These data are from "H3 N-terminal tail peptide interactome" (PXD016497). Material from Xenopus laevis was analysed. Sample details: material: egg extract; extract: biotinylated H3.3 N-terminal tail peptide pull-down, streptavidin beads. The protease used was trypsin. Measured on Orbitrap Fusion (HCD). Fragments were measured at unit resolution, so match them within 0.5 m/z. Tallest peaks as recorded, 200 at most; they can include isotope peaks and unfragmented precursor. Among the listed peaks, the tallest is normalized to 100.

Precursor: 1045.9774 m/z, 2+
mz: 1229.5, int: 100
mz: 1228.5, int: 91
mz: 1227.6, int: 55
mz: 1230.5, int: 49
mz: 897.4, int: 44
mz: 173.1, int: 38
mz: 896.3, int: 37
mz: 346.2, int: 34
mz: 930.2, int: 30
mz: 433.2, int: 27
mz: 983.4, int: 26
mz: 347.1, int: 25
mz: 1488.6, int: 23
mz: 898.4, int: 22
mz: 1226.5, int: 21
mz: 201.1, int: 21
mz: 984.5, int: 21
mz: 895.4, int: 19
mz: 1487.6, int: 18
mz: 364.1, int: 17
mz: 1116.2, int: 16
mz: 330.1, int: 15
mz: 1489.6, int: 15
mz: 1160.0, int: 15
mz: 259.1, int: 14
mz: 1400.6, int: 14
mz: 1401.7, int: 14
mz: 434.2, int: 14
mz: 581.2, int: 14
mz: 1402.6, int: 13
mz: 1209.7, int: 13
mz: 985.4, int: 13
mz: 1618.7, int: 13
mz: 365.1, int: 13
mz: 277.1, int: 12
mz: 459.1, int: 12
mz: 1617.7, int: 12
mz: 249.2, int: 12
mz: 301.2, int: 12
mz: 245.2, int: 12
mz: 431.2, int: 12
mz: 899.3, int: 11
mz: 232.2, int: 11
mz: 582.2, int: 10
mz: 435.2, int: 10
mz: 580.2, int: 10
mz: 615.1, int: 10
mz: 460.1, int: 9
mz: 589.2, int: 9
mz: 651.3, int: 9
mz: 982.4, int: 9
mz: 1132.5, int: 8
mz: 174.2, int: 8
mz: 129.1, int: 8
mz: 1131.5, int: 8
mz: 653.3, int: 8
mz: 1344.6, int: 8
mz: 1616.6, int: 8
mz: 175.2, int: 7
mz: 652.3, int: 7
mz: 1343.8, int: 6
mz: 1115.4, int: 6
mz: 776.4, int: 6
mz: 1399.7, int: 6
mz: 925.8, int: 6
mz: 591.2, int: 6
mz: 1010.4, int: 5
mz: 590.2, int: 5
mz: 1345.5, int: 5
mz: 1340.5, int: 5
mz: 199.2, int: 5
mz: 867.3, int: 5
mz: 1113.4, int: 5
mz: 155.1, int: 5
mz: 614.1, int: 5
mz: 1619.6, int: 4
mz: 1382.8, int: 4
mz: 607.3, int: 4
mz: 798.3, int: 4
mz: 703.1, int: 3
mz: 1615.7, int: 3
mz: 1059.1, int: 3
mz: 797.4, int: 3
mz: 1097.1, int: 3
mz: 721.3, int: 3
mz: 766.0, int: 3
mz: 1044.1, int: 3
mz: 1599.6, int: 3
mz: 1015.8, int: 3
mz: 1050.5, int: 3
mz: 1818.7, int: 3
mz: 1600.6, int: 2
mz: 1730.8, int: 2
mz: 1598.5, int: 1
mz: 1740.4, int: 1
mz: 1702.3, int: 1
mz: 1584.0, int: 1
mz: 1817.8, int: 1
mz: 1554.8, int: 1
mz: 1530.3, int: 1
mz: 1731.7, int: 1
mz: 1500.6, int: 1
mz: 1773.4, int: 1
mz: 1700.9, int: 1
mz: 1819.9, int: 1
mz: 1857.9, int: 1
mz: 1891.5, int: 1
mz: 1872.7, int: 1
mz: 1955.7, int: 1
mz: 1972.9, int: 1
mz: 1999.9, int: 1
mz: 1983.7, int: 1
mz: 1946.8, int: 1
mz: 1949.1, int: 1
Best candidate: EFSIESGDPFSPFAFSNGR
Probability: 90%
PTMs: none
Formula: C95H131N23O31
Intensity explained: 17%
Bonds covered: 11 of 18
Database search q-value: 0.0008
Source protein: Methylcrotonoyl-CoA carboxylase subunit alpha, mitochondrial (mccc1.S, Q6GMB7)
Location: 519-537
Measured neutral mass: 2089.940 Da
Stretches of unproven order: E1-F2, I4-D8, P9-F10, G18-R19
Peak annotations: y3 = 346.2; y4 = 433.2; y11 = 1226.5; y8 = 895.4; b3 = 364.1; b2-H2O = 259.1; b2 = 277.1; b4-H2O = 459.1; a2 = 249.2; y2 = 232.2; y5 = 580.2; b5-NH3 = 589.2; y6 = 651.3; y9 = 982.4; y7 = 798.3